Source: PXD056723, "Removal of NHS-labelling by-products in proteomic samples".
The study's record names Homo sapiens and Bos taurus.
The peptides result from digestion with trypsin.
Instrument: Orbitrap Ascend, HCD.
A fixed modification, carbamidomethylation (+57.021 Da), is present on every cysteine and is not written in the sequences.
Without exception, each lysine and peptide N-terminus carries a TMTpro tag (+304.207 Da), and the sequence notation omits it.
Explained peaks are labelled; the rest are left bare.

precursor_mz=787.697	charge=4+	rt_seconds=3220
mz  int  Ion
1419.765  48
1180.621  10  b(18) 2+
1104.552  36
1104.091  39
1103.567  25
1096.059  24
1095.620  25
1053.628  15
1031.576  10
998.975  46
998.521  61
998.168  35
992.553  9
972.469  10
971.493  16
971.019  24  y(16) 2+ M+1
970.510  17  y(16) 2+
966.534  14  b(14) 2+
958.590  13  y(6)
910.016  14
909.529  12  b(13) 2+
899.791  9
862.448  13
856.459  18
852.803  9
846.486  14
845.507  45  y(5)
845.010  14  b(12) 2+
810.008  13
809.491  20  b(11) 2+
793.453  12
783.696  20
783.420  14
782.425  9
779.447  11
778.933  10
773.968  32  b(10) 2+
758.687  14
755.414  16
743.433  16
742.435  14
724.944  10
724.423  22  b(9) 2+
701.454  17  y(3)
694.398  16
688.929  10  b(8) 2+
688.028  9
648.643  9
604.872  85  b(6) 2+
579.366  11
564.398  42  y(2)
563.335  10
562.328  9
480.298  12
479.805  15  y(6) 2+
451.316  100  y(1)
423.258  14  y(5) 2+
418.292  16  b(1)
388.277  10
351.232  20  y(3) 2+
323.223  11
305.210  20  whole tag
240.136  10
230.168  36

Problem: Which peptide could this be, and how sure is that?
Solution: LASEAKPAAVAAENEEIGSHIK
Confidence in the match: 99%

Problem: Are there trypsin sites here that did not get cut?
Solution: Missed cleavages: none.

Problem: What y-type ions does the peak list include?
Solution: y1, y2, y3, y5, y6 and y16.